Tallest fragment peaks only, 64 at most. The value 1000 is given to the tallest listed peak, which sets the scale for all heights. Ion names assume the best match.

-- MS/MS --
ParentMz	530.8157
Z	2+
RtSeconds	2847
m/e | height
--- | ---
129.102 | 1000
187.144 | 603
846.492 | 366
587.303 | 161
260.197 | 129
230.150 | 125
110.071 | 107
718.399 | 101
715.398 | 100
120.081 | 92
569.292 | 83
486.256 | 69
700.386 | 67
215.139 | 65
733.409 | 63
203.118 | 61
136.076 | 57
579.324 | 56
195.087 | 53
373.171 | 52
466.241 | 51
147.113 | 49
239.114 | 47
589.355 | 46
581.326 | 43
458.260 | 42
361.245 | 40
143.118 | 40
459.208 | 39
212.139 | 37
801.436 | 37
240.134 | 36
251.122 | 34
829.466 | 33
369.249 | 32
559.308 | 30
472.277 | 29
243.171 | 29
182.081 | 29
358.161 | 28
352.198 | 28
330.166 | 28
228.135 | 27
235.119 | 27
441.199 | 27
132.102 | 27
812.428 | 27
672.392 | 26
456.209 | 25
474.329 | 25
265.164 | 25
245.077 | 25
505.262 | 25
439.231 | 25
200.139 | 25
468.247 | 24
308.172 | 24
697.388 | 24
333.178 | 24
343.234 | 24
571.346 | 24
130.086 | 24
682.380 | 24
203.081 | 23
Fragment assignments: 132.102: y(1) +L, 260.197: y(2) +K, 361.245: y(3) +T, 474.329: y(4) +L, 589.355: y(5) +D, 718.399: y(6) +E, 846.492: y(7) +K, 215.139: b(2) +TL, 343.234: b(3) +K, 472.277: b(4) +E, 587.303: b(5) +D, 700.386: b(6) +L, 801.436: b(7) +T, 243.171: y(2)-NH3, 571.346: y(5)-H2O, 829.466: y(7)-NH3, 569.292: b(5)-H2O, 682.380: b(6)-H2O, 187.144: a(2), 559.308: a(5), 672.392: a(6), 212.139: internal TK-H2O, 230.150: internal TK, 245.077: internal ED, 330.166: internal DLT, 358.161: internal EDL, 373.171: internal KED, 458.260: internal DLTK, 459.208: internal EDLT, 486.256: internal LKED
Sequences that fit:
1) TLKEDLTKL	99%
Elemental formula: C47H85N11O16; Calculated mass: 1059.6176 Da; Precursor error: -0.7 ppm; Cleavages seen: 7 of 8; Source protein: Filamin A-interacting protein 1-like (FILIP1L, Q4L180); Location: 485-493; Species: Homo sapiens

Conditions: The specimen is from Homo sapiens. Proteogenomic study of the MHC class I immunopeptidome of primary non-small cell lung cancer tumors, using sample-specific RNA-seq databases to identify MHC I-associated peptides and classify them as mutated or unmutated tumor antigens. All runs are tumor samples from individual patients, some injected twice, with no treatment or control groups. Sample details: material: lung tumor tissue; clinical group: non-small cell lung carcinoma; extract: MHC class I immunoprecipitation (W6/32), eluted peptides. These are peptides measured without any protease digest. MS/MS acquired on orbitrap.